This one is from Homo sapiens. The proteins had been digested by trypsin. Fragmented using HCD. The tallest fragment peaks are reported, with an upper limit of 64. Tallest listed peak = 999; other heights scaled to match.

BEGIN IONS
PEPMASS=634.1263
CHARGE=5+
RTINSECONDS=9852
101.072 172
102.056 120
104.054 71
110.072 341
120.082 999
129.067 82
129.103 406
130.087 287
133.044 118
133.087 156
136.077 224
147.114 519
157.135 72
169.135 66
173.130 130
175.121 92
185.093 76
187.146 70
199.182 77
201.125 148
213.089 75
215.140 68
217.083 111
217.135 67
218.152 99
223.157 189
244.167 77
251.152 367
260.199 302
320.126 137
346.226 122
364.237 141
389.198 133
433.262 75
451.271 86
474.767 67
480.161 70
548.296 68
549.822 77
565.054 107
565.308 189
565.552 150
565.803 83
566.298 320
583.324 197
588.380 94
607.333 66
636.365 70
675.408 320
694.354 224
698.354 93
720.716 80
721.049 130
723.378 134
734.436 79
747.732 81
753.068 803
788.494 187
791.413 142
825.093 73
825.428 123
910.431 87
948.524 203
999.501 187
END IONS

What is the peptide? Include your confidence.
HLLSDQTDPFNRSPLTMDQIRPNTELK
Match probability: 0.99

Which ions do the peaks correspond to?
mz,ion
101.07,imm. Q
102.06,imm. E
104.05,imm. M
110.07,imm. H
120.08,imm. F
129.10,y1-H2O
130.09,y1-NH3
147.11,y1
173.13,int(LS-CO)
185.09,int(SP)
187.15,int(LT-CO)
201.13,int(LS)
213.09,int(DP)
215.14,int(LT)
217.08,int(TD)
217.14,b4-H2O 2+
223.16,a2
251.15,b2
260.20,y2
346.23,b3-H2O
364.24,b3
389.20,b7-H2O 2+
433.26,b4-H2O
451.27,b4
549.82,y9 2+
566.30,b5
607.33,y10 2+
694.35,b6
720.72,y18 3+
721.05,y18 3+ M+1
723.38,y12 2+
753.07,y19 3+
791.41,y20 3+
825.09,y21 3+
825.43,y21 3+ M+1
910.43,b8

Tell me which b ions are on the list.
b2, b3, b4, b5, b6 and b8.